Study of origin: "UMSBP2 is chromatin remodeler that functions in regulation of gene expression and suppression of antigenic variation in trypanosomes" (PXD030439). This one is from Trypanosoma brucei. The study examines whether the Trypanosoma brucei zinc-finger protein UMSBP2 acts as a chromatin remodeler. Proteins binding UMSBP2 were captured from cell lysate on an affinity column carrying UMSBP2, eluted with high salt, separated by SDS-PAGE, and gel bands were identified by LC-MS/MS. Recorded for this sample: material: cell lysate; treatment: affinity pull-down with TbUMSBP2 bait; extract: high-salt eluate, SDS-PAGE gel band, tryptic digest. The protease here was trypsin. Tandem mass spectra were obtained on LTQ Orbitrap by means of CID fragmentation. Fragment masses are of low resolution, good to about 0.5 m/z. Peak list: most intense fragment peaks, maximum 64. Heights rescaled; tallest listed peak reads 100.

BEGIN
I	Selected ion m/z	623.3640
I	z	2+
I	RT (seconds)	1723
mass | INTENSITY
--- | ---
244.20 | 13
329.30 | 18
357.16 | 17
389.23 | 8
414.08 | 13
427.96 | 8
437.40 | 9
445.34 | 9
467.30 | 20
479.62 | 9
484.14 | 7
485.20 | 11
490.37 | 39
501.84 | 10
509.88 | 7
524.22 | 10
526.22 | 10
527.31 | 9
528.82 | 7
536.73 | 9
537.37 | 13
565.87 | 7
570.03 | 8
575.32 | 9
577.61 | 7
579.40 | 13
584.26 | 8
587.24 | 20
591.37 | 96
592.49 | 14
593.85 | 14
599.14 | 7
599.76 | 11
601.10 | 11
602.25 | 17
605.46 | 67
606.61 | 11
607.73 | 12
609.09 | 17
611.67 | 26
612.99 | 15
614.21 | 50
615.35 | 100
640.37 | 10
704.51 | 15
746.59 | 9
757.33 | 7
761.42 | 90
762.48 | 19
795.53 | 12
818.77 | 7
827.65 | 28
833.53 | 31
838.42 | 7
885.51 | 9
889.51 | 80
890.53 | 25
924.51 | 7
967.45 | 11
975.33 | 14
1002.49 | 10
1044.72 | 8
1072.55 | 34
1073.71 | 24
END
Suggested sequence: TAAIQGITTTLR
Conf.: 99%
Runners-up: none found
Monoisotopic mass: 1244.7089 Da
Explained intensity: 45%
Bonds covered: 8 of 11
Species: Trypanosoma brucei
Measured neutral mass: 1244.713 Da
Interpreted peaks: y3+ at 389.23 | y4+ at 490.37 | y5+ at 591.37 | y6+ at 704.51 | y7+ at 761.42 | y8+ at 889.51 | y8++ at 445.34 | y9+ at 1002.49 | y9++ at 501.84 | y10++ at 537.37 | b3+ at 244.20 | b4+ at 357.16 | b5+ at 485.20 | b5-H2O+ at 467.30 | b6-H2O+ at 524.22 | a4+ at 329.30 | precursor-H2O++ at 614.21 | y5+ M+1 at 592.49 | y7+ M+1 at 762.48 | y8+ M+1 at 890.53